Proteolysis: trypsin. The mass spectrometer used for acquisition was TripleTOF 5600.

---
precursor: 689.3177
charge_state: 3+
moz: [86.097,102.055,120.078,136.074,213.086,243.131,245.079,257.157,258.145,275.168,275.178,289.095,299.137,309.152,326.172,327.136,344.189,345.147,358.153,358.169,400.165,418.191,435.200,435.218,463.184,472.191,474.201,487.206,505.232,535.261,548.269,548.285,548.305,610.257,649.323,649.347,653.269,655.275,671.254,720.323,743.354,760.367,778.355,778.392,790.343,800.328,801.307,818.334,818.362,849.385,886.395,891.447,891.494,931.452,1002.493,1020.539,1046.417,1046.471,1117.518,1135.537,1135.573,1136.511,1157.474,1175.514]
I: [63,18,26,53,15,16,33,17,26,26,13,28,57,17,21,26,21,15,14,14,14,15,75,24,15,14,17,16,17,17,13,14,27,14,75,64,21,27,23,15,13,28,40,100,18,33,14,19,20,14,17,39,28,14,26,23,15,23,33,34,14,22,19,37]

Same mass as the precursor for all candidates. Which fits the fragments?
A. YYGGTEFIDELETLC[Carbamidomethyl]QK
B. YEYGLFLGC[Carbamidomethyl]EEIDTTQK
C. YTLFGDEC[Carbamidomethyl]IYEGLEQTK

Answer: A, YYGGTEFIDELETLC[Carbamidomethyl]QK.

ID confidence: 0.99
Fragment ions: 86.10 [Imm-L/I], 102.06 [Imm-E], 120.08 [Imm-F], 136.07 [Imm-Y], 243.13 [int. EL], 258.15 [y2-NH3], 275.17 [y2], 289.10 [int. C[Carbamidomethyl]Q], 299.14 [a2], 327.14 [b2], 435.20 [y3], 548.29 [y4], 649.32 [y5], 653.27 [b6-H2O], 671.25 [b6], 760.37 [y6-H2O], 800.33 [b7-H2O], 818.33 [b7], 891.45 [y7], 1002.49 [y8-H2O], 1117.52 [y9-H2O], 1135.54 [y9], 1157.47 [b10-H2O]